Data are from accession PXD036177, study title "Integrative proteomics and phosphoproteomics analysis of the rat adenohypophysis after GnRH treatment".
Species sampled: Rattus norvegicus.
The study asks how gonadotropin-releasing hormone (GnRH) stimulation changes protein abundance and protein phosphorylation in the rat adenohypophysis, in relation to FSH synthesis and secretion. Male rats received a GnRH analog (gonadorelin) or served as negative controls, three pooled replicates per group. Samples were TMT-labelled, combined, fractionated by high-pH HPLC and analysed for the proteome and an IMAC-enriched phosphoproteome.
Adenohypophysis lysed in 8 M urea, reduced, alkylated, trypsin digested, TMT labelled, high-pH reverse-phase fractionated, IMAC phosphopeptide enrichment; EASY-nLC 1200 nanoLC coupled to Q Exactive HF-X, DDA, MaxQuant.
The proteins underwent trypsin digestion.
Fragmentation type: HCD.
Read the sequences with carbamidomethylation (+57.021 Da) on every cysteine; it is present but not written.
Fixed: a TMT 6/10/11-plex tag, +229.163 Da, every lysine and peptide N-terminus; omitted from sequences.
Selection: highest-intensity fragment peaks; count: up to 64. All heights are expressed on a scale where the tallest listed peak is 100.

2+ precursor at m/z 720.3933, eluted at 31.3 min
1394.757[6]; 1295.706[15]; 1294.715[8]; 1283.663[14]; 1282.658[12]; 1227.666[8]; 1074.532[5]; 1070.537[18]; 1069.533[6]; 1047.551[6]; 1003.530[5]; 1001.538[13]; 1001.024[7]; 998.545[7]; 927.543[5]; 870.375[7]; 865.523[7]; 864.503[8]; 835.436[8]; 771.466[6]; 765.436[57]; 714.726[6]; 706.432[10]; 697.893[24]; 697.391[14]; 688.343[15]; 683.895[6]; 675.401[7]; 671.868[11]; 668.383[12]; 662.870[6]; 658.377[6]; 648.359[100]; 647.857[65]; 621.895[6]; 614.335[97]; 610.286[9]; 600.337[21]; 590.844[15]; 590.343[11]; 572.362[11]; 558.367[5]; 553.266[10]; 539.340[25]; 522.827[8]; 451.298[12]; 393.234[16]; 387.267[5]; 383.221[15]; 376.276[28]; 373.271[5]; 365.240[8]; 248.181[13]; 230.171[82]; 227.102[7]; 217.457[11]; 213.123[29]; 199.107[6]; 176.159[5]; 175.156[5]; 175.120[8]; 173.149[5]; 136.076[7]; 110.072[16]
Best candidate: YCGPYKPP
Probability: 95%
Runners-up: -
Mods: only the fixed ones
Calculated monoisotopic mass: 1438.7685 Da
Taxon: Rattus norvegicus
Cleavage: one end was not made by the enzyme
Order taken from the database: P4-K6
Marked peaks: 614.335 = b6^2+ | 230.171 = intact tag | 213.123 = y2 | 393.234 = b1 | 553.266 = b2 | 610.286 = b3 | 1227.666 = b6 | 365.240 = a1 | 136.076 = Y immonium | 1047.551 = y7